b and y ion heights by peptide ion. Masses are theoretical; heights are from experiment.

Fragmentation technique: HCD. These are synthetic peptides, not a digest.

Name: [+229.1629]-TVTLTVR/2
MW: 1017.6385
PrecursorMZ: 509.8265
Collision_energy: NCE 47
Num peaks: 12
175.119 999 y1
274.187 100 y2
331.218 390 b1
375.235 60 y3
430.286 390 b2
488.319 70 y4
531.334 809 b3
589.367 60 y5
644.418 240 b4
688.435 60 y6
745.466 60 b5
844.534 40 b6

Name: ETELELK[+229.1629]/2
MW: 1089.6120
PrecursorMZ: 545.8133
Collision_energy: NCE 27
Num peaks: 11
231.098 120 b2
360.140 250 b3
366.247 30 y4(2+)
376.276 809 y1
430.768 20 y5(2+)
473.224 80 b4
489.360 999 y2
602.267 50 b5
618.402 729 y3
731.486 350 y4
860.529 90 y5

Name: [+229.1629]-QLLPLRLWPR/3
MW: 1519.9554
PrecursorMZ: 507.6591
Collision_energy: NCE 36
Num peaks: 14
175.119 500 y1
272.172 269 y2
358.229 538 b1
458.251 192 y3
469.290 154 y7(2+)
471.313 999 b2
475.821 346 b6(2+)
532.363 192 b7(2+)
571.335 346 y4
582.374 230 y9(2+)
584.397 807 b3
625.403 346 b8(2+)
673.929 115 b9(2+)
937.573 77 y7

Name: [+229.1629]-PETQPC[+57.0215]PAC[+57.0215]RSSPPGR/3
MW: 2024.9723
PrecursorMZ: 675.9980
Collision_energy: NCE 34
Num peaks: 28
175.119 490 y1
213.627 20 y4(2+)
232.140 30 y2
329.193 90 y3
378.709 30 y7(2+)
426.246 340 y4
456.266 340 b2
458.725 20 y8(2+)
513.278 180 y5
542.769 120 y10(2+)
557.313 300 b3
600.310 260 y6
622.785 10 y11(2+)
671.311 290 y12(2+)
685.372 999 b4
713.842 60 b10(2+)
735.340 60 y13(2+)
757.358 60 b11(2+)
785.864 290 y14(2+)
800.874 210 b12(2+)
850.386 70 y15(2+)
897.927 20 b14(2+)
926.438 430 b15(2+)
942.455 200 b6
1084.532 30 y10
1110.545 40 b8
1270.576 30 b9
1341.615 60 y12

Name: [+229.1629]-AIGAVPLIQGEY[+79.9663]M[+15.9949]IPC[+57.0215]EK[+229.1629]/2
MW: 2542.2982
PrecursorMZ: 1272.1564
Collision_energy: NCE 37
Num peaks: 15
301.207 300 b1
376.276 220 y1
414.291 180 b2
471.313 230 b3
505.318 70 y2
542.350 919 b4
641.418 819 b5
665.349 40 y3
738.471 20 b6
762.402 999 y4
851.555 140 b7
875.486 70 y5
964.639 100 b8
1092.698 50 b9
1451.615 20 y9

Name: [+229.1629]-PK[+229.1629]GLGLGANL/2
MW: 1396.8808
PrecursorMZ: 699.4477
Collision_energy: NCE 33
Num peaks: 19
132.102 10 y1
246.145 110 y2
317.182 10 y3
374.203 10 y4
456.308 180 b5(2+)
487.287 10 y5
512.850 340 b6(2+)
541.360 460 b7(2+)
544.309 20 y6
576.879 589 b8(2+)
633.900 999 b9(2+)
684.481 50 b2
741.502 30 b3
854.586 60 b4
911.608 40 b5
1024.692 50 b6
1071.672 10 y9
1081.713 50 b7
1152.750 50 b8

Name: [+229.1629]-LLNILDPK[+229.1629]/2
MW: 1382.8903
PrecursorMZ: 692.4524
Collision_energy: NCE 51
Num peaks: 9
343.254 899 b1
376.276 380 y1
456.338 430 b2
473.328 999 y2
570.381 629 b3
588.355 10 y3
683.465 70 b4
796.549 20 b5
911.576 20 b6